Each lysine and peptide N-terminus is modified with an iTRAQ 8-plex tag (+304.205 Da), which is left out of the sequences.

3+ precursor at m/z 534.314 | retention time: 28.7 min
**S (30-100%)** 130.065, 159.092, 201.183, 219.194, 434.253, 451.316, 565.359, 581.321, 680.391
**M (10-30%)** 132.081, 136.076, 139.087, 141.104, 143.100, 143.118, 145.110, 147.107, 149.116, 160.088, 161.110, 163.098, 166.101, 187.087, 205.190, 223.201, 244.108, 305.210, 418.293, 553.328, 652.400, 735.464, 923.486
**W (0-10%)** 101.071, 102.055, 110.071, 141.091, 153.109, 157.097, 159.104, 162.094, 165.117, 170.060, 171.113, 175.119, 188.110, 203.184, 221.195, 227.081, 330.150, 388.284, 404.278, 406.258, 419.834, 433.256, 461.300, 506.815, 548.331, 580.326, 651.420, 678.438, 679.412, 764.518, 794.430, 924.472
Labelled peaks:
* 451.32 = y1
* 565.36 = y2
* 678.44 = y3
* 735.46 = y4
* 434.25 = b1
* 581.32 = b2
* 680.39 = b3
* 923.49 = b5
* 548.33 = y2-17
* 406.26 = a1
* 553.33 = a2
* 652.40 = a3
* 143.12 = int(GL-28)
* 171.11 = int(GL)
* 244.11 = int(WG)
* 102.06 = imm. E
* 159.09 = imm. W
* 305.21 = tag ion
Potential peptides: {"EFVWGLNK": "99%"}
PTMs: only the fixed ones | Elemental formula: C62[13C]14H117N17[15N]2O18 | Theoretical neutral mass: 1599.9234 Da | Bonds covered: 7 of 7 | Measured neutral mass: 1599.920 Da

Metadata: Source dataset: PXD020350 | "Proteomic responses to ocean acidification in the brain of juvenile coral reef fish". This sample is of Acanthochromis polyacanthus origin. Sample conditions: material: whole brain; time: juvenile, 5 weeks old; extract: protein, tryptic peptides, SCX fractionated; mixed channels: control and elevated CO2 (short-term, long-term, inter-generational) for sensitive and tolerant parental phenotypes. The protease here was trypsin. Instrument: Q Exactive HF.